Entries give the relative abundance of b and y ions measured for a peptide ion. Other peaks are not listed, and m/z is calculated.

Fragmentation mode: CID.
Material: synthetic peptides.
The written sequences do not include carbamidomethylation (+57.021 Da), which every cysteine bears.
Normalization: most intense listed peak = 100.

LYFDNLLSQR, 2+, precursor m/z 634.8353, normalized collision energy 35
1155.579,5.0 "y9"
1094.552,8.5 "b9"
992.516,100.0 "y8"
966.493,4.6 "b8"
879.461,18.8 "b7"
845.448,29.6 "y7"
766.377,18.5 "b6"
730.421,21.2 "y6"
653.293,5.5 "b5"
616.378,17.5 "y5"
578.293,15.6 "y9^2+"
539.250,10.2 "b4"
503.294,59.6 "y4"
496.762,30.0 "y8^2+"
424.223,6.0 "b3"
423.227,0.8 "y7^2+"
390.210,87.2 "y3"
365.714,0.1 "y6^2+"
303.178,9.1 "y2"
277.155,32.0 "b2"

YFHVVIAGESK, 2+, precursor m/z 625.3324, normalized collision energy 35
1103.552,2.4 "b10"
1086.594,0.6 "y10"
1016.520,7.7 "b9"
939.526,16.7 "y9"
887.477,2.0 "b8"
830.456,6.7 "b7"
802.467,35.4 "y8"
759.419,7.8 "b6"
703.398,47.1 "y7"
646.335,9.5 "b5"
604.330,18.0 "y6"
552.280,0.7 "b10^2+"
547.266,19.1 "b4"
543.801,8.8 "y10^2+"
508.764,0.7 "b9^2+"
491.246,8.7 "y5"
470.267,100.0 "y9^2+"
448.198,26.2 "b3"
444.242,0.5 "b8^2+"
420.209,5.9 "y4"
380.213,0.1 "b6^2+"
363.187,0.6 "y3"
352.203,0.1 "y7^2+"
311.139,1.5 "b2"
302.669,0.1 "y6^2+"
246.127,0.2 "y5^2+"
234.145,4.9 "y2"

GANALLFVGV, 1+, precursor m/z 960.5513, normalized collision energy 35
843.472,40.6 "b9"
832.493,0.7 "y8"
786.451,100.0 "b8"
718.450,0.6 "y7"
687.382,28.6 "b7"
647.413,1.0 "y6"
540.314,11.9 "b6"
534.329,3.3 "y5"
427.230,2.1 "b5"
421.245,1.1 "y4"
314.146,0.3 "b4"
274.176,0.1 "y3"

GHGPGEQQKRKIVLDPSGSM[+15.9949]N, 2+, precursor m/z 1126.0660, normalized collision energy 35
1827.982,0.1 "b17"
1716.906,0.5 "y15"
1643.898,100.0 "b15"
1588.848,0.4 "y14"
1528.871,8.7 "b14"
1460.789,0.4 "y13"
1415.787,7.1 "b13"
1332.694,1.9 "y12"
1316.718,6.3 "b12"
1203.634,2.6 "b11"
1097.555,1.1 "y20^2+"
1075.539,1.5 "b10"
1060.039,10.0 "b20^2+"
1048.498,0.8 "y10"
1029.026,25.5 "y19^2+"
986.522,3.0 "b19^2+"
951.989,1.7 "y17^2+"
943.006,2.8 "b18^2+"
935.414,2.6 "y9"
919.438,2.8 "b9"
914.495,2.1 "b17^2+"
836.345,2.2 "y8"
822.452,11.3 "b15^2+"
794.927,0.4 "y14^2+"
791.343,1.5 "b8"
723.261,5.5 "y7"
663.284,0.4 "b7"
608.234,62.6 "y6"
535.226,1.5 "b6"
511.182,1.2 "y5"
424.150,0.9 "y4"
406.183,0.1 "b5"
367.128,1.3 "y3"
349.162,0.2 "b4"

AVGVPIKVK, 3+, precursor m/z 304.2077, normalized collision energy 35
740.503,0.1 "y7"
683.481,0.1 "y6"
665.434,0.1 "b7"
584.413,3.8 "y5"
537.340,0.1 "b6"
487.360,0.3 "y4"
424.255,0.1 "b5"
420.289,6.2 "y8^2+"
382.755,0.1 "b8^2+"
374.276,0.3 "y3"
370.755,100.0 "y7^2+"
342.244,0.4 "y6^2+"
333.221,0.1 "b7^2+"
327.203,0.1 "b4"
292.710,27.9 "y5^2+"
246.181,0.1 "y2"
228.134,0.2 "b3"
171.113,14.9 "b2"
147.113,0.1 "y1"